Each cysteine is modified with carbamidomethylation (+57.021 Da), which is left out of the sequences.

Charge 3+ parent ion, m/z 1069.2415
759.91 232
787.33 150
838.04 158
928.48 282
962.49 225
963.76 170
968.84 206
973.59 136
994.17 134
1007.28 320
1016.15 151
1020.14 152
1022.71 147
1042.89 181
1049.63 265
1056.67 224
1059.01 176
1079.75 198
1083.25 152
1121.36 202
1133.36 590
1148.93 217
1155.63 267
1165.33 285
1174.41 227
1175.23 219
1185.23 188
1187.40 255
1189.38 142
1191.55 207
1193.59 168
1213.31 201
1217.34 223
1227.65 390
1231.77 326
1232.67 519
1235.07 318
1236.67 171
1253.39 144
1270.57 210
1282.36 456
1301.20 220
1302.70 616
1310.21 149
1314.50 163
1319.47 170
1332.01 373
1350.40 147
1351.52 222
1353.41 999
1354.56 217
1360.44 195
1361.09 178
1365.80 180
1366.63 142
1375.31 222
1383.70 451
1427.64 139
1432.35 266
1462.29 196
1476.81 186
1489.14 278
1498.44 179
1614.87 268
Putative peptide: no confident match

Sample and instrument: Proteins were digested with trypsin. Tandem mass spectra were obtained by CID. Expect fragment mass errors of up to 0.5 m/z.